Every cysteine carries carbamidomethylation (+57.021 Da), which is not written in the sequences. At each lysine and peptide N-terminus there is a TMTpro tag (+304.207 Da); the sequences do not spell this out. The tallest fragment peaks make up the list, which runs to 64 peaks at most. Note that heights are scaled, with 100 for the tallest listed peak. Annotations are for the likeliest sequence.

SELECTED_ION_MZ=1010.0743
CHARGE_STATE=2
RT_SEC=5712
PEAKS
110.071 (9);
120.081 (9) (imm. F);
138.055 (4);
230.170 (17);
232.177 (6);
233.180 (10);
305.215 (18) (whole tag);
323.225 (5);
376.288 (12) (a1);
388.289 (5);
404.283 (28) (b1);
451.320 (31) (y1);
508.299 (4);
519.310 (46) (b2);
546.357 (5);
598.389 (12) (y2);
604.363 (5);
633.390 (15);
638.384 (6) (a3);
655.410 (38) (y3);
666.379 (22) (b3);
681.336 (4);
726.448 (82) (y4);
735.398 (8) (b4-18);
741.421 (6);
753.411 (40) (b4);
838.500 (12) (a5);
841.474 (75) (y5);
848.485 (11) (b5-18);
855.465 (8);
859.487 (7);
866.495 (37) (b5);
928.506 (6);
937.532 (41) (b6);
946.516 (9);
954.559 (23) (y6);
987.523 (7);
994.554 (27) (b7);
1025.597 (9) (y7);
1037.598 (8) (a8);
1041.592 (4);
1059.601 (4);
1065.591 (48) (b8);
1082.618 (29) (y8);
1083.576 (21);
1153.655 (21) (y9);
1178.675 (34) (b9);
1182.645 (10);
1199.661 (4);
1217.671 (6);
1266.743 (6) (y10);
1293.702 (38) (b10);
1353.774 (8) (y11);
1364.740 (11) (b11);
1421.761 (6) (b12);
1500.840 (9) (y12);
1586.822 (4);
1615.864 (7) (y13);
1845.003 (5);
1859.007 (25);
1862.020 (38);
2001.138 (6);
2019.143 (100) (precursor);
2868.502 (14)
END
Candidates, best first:
#1 VDFSLAGALN(+0.98)AGFK	near certain
PTMs: deamidation on N10
Monoisotopic mass: 2018.1334 Da
Matched intensity: 77%
Bond coverage: 13 of 13
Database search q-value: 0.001
Taxon: Rattus norvegicus
Observed mass: 2018.134 Da
Order taken from the database: none

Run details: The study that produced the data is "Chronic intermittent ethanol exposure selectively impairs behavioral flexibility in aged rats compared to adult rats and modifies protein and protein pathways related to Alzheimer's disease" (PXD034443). Derived from Rattus norvegicus. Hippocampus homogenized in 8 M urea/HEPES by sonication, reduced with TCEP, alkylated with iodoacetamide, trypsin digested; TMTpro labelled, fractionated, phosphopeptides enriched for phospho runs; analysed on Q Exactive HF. Experimental condition: material: hippocampus; time: aged (70 weeks old at start); tmt mix: ethanol gavage and water gavage rats; fraction: 10. Protein cleavage by trypsin. What were the spectra measured on? Q Exactive HF.